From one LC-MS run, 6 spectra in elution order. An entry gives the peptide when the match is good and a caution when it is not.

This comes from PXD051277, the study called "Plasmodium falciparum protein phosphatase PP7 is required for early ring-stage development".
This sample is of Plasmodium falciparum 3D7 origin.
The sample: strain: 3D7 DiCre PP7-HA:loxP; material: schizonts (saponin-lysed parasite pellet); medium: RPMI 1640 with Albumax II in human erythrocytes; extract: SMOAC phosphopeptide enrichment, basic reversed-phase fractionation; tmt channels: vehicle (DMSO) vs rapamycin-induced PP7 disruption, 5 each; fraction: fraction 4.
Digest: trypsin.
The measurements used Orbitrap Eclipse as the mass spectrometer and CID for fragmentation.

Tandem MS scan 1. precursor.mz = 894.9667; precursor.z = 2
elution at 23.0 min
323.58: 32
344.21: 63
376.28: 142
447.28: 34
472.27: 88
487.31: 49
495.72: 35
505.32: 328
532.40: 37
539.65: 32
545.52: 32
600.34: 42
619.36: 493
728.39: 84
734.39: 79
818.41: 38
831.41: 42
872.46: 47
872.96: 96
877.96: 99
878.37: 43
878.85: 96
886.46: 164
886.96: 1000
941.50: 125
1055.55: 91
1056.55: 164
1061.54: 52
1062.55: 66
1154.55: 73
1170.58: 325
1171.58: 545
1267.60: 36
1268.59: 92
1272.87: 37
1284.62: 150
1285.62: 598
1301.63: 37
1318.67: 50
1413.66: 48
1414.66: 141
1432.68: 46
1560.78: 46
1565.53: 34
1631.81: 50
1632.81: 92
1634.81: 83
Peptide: [+229.1629]-NQQQNVNN[+0.9840]NEK[+229.1629]
ID confidence: fairly confident
Identified fragments: 344.21 b1; 376.28 y1; 472.27 b2; 487.31 y2-H2O; 505.32 y2; 600.34 b3; 619.36 y3; 728.39 b4; 734.39 y4; 831.41 y5-NH3; 886.46 prec-NH3^2; 941.50 b6; 1055.55 b7; 1061.54 y7; 1062.55 y7 iso1; 1170.58 b8; 1267.60 b9-NH3; 1284.62 b9; 1413.66 b10

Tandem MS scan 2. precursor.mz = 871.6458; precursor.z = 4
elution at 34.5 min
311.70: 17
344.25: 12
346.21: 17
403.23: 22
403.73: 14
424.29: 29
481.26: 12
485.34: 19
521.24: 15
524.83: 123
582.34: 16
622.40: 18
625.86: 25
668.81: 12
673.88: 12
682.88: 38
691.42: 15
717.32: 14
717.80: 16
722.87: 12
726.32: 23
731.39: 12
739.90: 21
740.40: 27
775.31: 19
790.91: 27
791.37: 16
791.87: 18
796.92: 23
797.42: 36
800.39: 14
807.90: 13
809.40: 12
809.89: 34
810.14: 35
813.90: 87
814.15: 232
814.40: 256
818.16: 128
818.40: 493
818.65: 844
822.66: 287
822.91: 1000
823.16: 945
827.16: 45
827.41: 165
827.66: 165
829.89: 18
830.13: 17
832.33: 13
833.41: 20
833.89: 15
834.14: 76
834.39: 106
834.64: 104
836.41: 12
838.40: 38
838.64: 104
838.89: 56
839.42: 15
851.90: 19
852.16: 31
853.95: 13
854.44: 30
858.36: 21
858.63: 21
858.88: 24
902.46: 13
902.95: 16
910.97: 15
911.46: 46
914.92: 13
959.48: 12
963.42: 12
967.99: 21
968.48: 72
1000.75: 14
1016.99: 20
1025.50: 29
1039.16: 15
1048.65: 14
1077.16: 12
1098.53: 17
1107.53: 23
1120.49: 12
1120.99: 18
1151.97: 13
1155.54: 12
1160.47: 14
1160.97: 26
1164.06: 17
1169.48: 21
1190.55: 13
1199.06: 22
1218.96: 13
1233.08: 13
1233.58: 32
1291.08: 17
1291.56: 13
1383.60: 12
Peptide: [+229.1629]-RVHS[+79.9663]NSS[+79.9663]NYN[+0.9840]NNNNNNSDSNNK[+229.1629]K[+229.1629]
ID confidence: leaning
Identified fragments: 311.70 b3^2; 346.21 b4-H3PO4^2; 403.23 b5-H3PO4^2; 424.29 y3^2; 485.34 b2; 524.83 y5^2; 582.34 y6^2; 622.40 b3; 625.86 y7^2; 668.81 b9-H3PO4^2; 673.88 y8-H2O^2; 682.88 y8^2; 691.42 b4-H3PO4; 726.32 b10-H3PO4^2; 731.39 y9-NH3^2; 739.90 y9^2; 740.40 y9^2 iso1; 775.31 b10^2; 796.92 y10^2; 797.42 y10^2 iso1; 832.33 b11^2; 853.95 y11^2; 902.46 y12-NH3^2; 910.97 y12^2; 959.48 y13-NH3^2; 967.99 y13^2; 1016.99 y14-NH3^2; 1025.50 y14^2; 1048.65 y5; 1098.53 y15-NH3^2; 1155.54 y16-NH3^2; 1164.06 y16^2; 1169.48 b18-H3PO4^2; 1291.08 y18^2

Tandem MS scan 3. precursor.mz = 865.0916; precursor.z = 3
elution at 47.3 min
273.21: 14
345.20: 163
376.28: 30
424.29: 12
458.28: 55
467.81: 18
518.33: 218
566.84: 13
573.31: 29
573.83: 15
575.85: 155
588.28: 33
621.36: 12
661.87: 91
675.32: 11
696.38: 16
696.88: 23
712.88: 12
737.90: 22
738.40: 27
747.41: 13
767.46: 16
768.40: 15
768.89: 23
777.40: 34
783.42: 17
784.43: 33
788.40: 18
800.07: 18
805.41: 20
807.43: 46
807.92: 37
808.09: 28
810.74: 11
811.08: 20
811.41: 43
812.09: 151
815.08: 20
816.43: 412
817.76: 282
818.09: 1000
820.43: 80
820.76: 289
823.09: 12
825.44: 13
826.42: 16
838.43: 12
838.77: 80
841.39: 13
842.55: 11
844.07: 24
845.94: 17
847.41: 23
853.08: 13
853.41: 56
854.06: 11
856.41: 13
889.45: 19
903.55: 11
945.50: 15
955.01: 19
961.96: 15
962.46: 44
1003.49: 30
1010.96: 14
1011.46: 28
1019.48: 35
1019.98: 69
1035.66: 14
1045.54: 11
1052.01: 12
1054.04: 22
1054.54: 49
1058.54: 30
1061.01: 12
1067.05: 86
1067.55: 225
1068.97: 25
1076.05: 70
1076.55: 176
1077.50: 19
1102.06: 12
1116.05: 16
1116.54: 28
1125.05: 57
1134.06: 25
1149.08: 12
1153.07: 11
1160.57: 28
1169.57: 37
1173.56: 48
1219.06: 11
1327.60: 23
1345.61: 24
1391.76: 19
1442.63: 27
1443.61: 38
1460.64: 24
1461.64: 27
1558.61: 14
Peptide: [+229.1629]-N[+0.9840]NES[+79.9663]LTNTSGDDTSNK[+229.1629]K[+229.1629]
ID confidence: tentative
Identified fragments: 345.20 b1; 376.28 y1; 424.29 y3^2; 467.81 y4^2; 518.33 y5^2; 566.84 y6-H2O^2; 575.85 y6^2; 588.28 b3; 661.87 y8^2; 696.38 y9-H2O^2; 696.88 y9-H2O^2 iso1; 1003.49 y14^2; 1035.66 y5; 1076.05 y16-H3PO4^2; 1076.55 y16-H3PO4^2 iso1; 1125.05 y16^2; 1173.56 b9-H3PO4; 1345.61 b11-H3PO4; 1391.76 y9-H2O; 1460.64 b12-H3PO4; 1461.64 b12-H3PO4 iso1; 1558.61 b12

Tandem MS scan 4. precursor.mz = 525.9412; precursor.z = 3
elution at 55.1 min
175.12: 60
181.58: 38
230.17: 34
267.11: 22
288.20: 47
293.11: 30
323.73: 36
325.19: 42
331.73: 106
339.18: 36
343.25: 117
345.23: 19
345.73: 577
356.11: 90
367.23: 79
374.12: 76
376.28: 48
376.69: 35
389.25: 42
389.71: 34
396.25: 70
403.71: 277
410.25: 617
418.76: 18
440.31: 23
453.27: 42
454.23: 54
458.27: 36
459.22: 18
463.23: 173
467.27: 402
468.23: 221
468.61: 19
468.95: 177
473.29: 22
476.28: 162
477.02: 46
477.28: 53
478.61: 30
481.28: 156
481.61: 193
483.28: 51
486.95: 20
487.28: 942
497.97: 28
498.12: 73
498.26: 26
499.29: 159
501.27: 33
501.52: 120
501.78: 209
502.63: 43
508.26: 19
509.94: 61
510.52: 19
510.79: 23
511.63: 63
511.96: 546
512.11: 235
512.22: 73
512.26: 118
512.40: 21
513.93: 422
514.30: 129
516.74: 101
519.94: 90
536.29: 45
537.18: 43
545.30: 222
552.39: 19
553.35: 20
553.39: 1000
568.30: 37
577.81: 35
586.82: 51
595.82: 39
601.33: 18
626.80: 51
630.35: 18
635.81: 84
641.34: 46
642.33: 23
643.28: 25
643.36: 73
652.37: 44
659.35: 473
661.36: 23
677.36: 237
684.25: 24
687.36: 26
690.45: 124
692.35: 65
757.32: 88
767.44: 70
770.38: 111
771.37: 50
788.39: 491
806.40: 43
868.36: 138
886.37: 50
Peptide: [+229.1629]-LPLHENS[+79.9663]STIR
ID confidence: confident
Identified fragments: 175.12 y1; 230.17 cleaved tag; 267.11 HE internal; 288.20 y2; 343.25 b1; 345.73 b4^2; 389.25 y3; 410.25 b5^2; 440.31 b2; 458.27 y4-H2O; 463.23 y8-H3PO4^2; 467.27 b6^2; 476.28 y4; 501.78 b7-H3PO4^2; 512.22 y8^2; 519.94 prec-H2O^3; 545.30 y5-H3PO4; 553.39 b3; 568.30 y10-H3PO4^2; 595.82 b9-H3PO4^2; 635.81 b9-H2O^2; 643.28 y5; 652.37 b10-H3PO4^2; 659.35 y6-H3PO4; 690.45 b4; 692.35 b10-H2O^2; 757.32 y6; 788.39 y7-H3PO4; 868.36 y7-H2O; 886.37 y7

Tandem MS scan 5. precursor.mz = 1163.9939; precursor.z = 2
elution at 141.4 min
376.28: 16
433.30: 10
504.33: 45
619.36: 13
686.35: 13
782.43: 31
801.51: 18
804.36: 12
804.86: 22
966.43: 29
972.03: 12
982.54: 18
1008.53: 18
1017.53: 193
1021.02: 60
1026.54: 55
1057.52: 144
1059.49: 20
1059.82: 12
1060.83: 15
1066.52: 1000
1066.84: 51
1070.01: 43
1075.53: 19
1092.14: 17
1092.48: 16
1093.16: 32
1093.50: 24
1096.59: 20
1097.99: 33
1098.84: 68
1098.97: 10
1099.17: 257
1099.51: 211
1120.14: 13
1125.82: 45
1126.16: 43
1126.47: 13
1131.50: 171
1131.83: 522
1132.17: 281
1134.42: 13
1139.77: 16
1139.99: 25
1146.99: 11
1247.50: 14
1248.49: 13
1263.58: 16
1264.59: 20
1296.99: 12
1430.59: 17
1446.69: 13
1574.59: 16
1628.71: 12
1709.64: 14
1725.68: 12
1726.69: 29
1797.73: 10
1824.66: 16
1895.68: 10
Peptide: [+229.1629]-NLS[+79.9663]C[+57.0215]S[+79.9663]LS[+79.9663]NSIYDAGK[+229.1629]
ID confidence: leaning
Identified fragments: 376.28 y1; 433.30 y2; 504.33 y3; 619.36 y4; 686.35 b4-H3PO4; 782.43 y5; 966.43 b6-H3PO4; 982.54 y7; 1096.59 y8; 1263.58 y9; 1264.59 y9 iso1; 1725.68 b12-H3PO4

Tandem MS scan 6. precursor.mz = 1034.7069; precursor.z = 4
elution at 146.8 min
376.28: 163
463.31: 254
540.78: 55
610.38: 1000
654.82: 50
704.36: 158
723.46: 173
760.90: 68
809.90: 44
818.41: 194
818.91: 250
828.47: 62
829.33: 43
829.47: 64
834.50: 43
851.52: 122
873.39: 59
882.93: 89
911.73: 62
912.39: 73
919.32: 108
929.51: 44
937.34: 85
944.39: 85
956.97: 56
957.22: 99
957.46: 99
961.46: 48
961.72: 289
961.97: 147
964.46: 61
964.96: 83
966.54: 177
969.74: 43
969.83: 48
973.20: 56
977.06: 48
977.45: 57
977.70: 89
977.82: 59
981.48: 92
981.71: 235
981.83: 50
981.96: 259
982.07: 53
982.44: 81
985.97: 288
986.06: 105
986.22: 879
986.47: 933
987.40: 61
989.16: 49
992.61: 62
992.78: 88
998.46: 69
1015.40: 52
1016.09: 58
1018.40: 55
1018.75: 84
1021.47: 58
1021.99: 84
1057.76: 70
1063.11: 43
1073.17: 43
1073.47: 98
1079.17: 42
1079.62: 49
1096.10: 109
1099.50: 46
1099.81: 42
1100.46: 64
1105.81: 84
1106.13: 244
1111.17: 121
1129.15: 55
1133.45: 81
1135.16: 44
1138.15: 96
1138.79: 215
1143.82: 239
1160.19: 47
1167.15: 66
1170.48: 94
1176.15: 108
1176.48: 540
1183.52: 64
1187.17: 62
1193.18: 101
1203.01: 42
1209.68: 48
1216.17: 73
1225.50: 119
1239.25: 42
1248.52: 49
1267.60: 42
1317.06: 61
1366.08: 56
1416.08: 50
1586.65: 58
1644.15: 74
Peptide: [+229.1629]-ELNLEHDNNVLDEYNS[+79.9663]RNS[+79.9663]S[+79.9663]DEIDQIFSK[+229.1629]
ID confidence: leaning
Identified fragments: 376.28 y1; 463.31 y2; 540.78 b7^2; 610.38 y3; 654.82 b9^2; 704.36 b10^2; 723.46 y4; 760.90 b11^2; 809.90 b12-NH3^2; 818.41 b12^2; 818.91 b12^2 iso1; 828.47 b5; 829.47 b5 iso1; 851.52 y5; 882.93 b13^2; 964.46 b14^2; 964.96 b14^2 iso1; 966.54 y6; 1057.76 y23^3; 1079.62 y7; 1176.15 b26^3